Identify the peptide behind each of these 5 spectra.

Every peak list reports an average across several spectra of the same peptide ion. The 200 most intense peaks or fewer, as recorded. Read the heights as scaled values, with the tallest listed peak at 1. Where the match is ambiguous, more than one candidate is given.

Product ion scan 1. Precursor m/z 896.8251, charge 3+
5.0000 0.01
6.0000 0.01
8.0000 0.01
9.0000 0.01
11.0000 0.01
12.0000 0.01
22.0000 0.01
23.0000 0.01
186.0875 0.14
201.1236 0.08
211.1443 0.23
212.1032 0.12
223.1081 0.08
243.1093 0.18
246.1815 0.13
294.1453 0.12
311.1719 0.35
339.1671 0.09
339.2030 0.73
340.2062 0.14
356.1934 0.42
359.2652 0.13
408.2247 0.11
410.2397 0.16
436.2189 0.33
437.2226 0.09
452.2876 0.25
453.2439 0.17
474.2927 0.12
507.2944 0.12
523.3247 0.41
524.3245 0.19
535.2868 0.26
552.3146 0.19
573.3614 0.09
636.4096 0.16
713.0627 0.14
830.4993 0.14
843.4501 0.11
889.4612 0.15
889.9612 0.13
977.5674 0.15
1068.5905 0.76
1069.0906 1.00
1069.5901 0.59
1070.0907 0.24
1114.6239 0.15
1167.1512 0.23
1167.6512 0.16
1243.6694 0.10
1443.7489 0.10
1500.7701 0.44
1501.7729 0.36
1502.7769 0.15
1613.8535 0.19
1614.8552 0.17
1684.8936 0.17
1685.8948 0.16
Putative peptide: LGAN(deam)PVPLQLAIGAEEHFTGVVDLVK [90%]; or LGANPVPLQ(deam)LAIGAEEHFTGVVDLVK [5%]
Too few site-determining ions to place the modification firmly.
Modified residues: deamidation on N4
Monoisotopic mass: 2687.4534 Da
Protein: Elongation factor G (fusA, P0A6M8)
Fragment assignments under the best match: 211.1443 is internal PL, 246.1815 is y2, 339.1671 is b4-18, 339.2030 is internal PLQ, 340.2062 is internal PLQ+i, 359.2652 is y3, 436.2189 is b5-18, 437.2226 is b5-18+i, 452.2876 is internal PLQL, 474.2927 is y4, 523.3247 is internal PLQLA, 524.3245 is internal PLQLA+i, 535.2868 is b6-18, 573.3614 is y5, 636.4096 is internal PLQLAI, 830.4993 is y8, 977.5674 is y9, 1068.5905 is y20^2, 1069.0906 is y20^2+i, 1069.5901 is y20^2+2i, 1070.0907 is y20^2+3i, 1114.6239 is y10, 1243.6694 is y11, 1443.7489 is y13, 1500.7701 is y14, 1501.7729 is y14+i, 1502.7769 is y14+2i, 1613.8535 is y15, 1614.8552 is y15+i, 1684.8936 is y16, 1685.8948 is y16+i

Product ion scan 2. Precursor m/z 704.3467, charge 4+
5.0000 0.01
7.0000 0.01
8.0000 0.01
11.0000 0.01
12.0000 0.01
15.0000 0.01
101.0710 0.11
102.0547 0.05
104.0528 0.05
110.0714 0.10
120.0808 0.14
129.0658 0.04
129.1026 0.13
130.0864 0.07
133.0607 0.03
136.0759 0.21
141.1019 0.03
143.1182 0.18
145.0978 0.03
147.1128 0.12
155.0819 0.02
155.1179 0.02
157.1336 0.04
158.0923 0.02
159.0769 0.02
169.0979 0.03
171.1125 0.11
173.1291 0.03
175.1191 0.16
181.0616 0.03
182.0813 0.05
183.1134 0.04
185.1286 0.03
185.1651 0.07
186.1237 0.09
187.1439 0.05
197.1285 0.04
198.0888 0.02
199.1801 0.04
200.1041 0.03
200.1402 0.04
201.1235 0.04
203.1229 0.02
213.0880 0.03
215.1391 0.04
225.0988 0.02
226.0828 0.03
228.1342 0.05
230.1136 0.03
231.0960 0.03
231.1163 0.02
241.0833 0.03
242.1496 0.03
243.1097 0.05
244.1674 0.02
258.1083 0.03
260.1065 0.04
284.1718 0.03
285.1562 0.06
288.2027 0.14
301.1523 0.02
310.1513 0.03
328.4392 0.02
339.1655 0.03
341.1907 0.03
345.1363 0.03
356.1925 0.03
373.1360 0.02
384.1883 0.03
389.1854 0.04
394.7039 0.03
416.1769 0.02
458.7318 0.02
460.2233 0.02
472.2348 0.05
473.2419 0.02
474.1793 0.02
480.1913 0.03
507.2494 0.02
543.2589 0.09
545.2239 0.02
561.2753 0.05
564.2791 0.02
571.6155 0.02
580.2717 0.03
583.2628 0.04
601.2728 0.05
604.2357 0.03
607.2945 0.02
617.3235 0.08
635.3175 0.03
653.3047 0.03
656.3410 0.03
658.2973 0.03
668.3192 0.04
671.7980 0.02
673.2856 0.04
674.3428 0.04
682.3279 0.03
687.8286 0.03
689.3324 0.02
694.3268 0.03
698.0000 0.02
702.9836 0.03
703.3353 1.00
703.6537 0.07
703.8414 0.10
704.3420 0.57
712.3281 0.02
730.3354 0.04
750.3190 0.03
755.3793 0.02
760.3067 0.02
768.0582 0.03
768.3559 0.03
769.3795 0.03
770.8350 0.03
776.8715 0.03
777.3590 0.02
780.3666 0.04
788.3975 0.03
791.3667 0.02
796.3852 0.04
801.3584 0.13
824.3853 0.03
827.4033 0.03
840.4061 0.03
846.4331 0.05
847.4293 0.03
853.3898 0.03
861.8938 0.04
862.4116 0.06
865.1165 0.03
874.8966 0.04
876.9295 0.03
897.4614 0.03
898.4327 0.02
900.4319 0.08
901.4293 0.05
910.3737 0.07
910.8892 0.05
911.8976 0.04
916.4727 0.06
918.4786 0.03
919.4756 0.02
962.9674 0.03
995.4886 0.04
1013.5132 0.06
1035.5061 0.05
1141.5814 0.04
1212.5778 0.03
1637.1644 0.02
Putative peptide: LGAM(ox)ATIN(deam)QVIDQETAQLVAEEMGHK [98%]
Modified residues: oxidation on M4 and deamidation on N8
Monoisotopic mass: 2813.3575 Da
Protein: Translation initiation factor IF-2 (infB, P0A705)
Fragment assignments: 101.0710 is Imm-Q, 102.0547 is Imm-E, 104.0528 is Imm-M, 110.0714 is Imm-H, 129.1026 is y1-18, 130.0864 is y1-17, 143.1182 is a2, 147.1128 is y1, 171.1125 is b2, 242.1496 is b3, 284.1718 is y2, 301.1523 is y5^2, 341.1907 is y3, 373.1360 is internal DQE, 389.1854 is b4, 460.2233 is b5, 472.2348 is y4, 473.2419 is y4+i, 474.1793 is internal DQET, 507.2494 is y9^2, 543.2589 is b6-18, 561.2753 is b6, 583.2628 is y5-18, 601.2728 is y5, 656.3410 is b7-18, 674.3428 is b7, 704.3420 is precursor^4, 712.3281 is y6-18, 730.3354 is y6, 776.8715 is y14-18^2, 777.3590 is y14-17^2, 801.3584 is y7, 900.4319 is y8, 901.4293 is y8+i, 995.4886 is y9-18, 1013.5132 is y9, 1141.5814 is y10, 1212.5778 is y11

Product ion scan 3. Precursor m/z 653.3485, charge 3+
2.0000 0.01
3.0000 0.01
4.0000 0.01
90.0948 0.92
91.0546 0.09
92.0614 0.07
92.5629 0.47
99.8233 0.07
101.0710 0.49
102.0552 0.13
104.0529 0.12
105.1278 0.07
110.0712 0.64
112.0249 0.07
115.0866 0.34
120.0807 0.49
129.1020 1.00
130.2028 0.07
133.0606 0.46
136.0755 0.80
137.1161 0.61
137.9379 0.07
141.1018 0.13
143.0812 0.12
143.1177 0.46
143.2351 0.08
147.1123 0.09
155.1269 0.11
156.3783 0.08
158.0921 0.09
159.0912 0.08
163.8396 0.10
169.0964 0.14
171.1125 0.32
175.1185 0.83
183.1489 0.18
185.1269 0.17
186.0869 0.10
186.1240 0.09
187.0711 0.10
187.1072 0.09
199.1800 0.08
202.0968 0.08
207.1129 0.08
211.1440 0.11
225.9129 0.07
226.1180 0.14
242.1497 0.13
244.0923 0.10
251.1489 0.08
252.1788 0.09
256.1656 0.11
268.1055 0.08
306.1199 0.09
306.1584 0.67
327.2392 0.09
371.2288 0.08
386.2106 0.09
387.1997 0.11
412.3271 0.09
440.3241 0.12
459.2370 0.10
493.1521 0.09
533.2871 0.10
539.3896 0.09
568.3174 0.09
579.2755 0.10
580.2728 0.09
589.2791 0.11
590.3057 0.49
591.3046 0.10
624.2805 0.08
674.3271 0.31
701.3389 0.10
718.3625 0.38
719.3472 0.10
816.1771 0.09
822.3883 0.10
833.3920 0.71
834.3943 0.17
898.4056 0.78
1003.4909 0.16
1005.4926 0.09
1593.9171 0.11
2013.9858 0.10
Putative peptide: KVVIVGCGAQGLN(deam)QGLNMR [99%]
Modified residues: deamidation on N13
Monoisotopic mass: 1957.0237 Da
Protein: Ketol-acid reductoisomerase (NADP(+)) (ilvC, P05793)
Fragment assignments: 101.0710 is Imm-Q, 104.0529 is Imm-M, 158.0921 is y1-17, 175.1185 is y1, 211.1440 is b2-17, 306.1584 is y2, 327.2392 is b3, 412.3271 is a4, 440.3241 is b4, 533.2871 is y4, 539.3896 is b5, 590.3057 is y5, 591.3046 is y5+i, 701.3389 is y6-17, 718.3625 is y6, 833.3920 is y7, 834.3943 is y7+i, 1003.4909 is y9

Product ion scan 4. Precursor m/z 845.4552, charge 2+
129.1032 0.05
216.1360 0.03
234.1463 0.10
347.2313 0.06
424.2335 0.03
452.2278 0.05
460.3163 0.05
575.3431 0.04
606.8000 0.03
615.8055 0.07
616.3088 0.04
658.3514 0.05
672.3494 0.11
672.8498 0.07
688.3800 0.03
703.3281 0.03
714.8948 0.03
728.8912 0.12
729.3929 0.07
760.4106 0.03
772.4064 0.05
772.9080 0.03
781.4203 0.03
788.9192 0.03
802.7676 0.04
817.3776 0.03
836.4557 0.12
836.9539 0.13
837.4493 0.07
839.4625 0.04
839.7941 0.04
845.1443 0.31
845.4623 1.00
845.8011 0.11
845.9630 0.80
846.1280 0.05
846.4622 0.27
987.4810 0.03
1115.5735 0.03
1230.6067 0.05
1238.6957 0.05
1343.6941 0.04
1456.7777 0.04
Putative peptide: LGSGHGGHNGLKDIISK [99%]
Modified residues: none
Monoisotopic mass: 1688.8958 Da
Fragment assignments: 129.1032 is y1-18, 216.1360 is y2-18, 234.1463 is y2, 347.2313 is y3, 424.2335 is a5, 452.2278 is b5, 460.3163 is y4, 575.3431 is y5, 606.8000 is b13-18^2, 615.8055 is b13^2, 616.3088 is b13^2+i, 672.3494 is b14^2, 672.8498 is b14^2+i, 688.3800 is y13^2, 703.3281 is b8, 728.8912 is b15^2, 729.3929 is b15^2+i, 760.4106 is y15^2, 772.4064 is b16^2, 772.9080 is b16^2+i, 788.9192 is y16^2, 817.3776 is b9, 836.4557 is precursor-18^2, 836.9539 is precursor-17^2, 837.4493 is precursor-17^2+i, 845.4623 is precursor^2, 845.9630 is precursor^2+i, 846.4622 is precursor^2+2i, 987.4810 is b11, 1115.5735 is b12, 1230.6067 is b13, 1238.6957 is y12, 1343.6941 is b14, 1456.7777 is b15

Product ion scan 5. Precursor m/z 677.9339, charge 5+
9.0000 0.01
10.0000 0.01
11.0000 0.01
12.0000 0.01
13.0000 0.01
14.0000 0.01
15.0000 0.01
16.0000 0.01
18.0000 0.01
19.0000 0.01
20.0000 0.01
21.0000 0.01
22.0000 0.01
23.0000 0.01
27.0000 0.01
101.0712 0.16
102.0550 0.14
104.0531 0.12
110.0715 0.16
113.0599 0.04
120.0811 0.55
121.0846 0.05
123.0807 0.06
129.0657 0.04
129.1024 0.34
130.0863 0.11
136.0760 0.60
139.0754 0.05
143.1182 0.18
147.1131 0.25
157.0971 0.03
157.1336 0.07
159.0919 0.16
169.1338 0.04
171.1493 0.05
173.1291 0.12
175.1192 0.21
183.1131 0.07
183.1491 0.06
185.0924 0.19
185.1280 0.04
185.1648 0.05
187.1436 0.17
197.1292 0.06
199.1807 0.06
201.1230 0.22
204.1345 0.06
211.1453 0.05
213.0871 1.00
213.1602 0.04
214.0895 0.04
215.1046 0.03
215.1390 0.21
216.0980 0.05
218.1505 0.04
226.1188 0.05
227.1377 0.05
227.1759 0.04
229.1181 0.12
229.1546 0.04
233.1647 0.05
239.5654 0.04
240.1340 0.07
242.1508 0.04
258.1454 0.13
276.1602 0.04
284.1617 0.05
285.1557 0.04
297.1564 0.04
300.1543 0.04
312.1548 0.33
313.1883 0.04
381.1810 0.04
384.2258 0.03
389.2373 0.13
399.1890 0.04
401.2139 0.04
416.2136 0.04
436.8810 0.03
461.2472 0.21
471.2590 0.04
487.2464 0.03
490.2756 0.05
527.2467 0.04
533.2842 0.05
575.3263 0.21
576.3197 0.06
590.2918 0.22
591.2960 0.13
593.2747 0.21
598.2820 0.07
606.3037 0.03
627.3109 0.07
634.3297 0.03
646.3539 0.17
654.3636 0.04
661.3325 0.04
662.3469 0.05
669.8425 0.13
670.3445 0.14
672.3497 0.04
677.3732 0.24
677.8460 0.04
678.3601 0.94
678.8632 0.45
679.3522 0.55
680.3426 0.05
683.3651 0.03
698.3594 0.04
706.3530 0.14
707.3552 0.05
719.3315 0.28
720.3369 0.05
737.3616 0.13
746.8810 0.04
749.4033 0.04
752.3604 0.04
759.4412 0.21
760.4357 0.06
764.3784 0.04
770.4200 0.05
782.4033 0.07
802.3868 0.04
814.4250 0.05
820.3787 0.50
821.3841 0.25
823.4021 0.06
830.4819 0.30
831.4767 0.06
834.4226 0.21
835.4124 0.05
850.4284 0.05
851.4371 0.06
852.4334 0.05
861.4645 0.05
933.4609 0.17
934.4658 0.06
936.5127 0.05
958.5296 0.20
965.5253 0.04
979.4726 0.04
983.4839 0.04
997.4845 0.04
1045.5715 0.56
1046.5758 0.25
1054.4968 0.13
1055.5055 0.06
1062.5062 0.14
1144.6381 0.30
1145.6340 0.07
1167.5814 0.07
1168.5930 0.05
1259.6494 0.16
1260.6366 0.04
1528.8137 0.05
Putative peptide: KMDAFIQYGIVAGVQAMQDSGLEITEENATR [90%]
Modified residues: none
Monoisotopic mass: 3384.6330 Da
Protein: 3-oxoacyl-[acyl-carrier-protein] synthase 2 (fabF, P0AAI5)
Fragment assignments: 101.0712 is Imm-Q, 102.0550 is Imm-E, 104.0531 is Imm-M, 120.0811 is Imm-F, 121.0846 is Imm-F+i, 136.0760 is Imm-Y, 175.1192 is y1, 240.1340 is internal SGL-18, 258.1454 is internal SGL, 276.1602 is y2, 285.1557 is internal GVQ, 300.1543 is internal GLE, 461.2472 is y4, 590.2918 is y5, 591.2960 is y5+i, 593.2747 is b5, 678.3601 is a6, 679.3522 is a6+i, 706.3530 is b6, 707.3552 is b6+i, 719.3315 is y6, 720.3369 is y6+i, 820.3787 is y7, 821.3841 is y7+i, 834.4226 is b7, 835.4124 is b7+i, 933.4609 is y8, 934.4658 is y8+i, 979.4726 is b8-18, 997.4845 is b8, 1054.4968 is b9, 1055.5055 is b9+i, 1062.5062 is y9, 1167.5814 is b10, 1168.5930 is b10+i

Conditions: Derived from Escherichia coli. How were the ions fragmented? By HCD.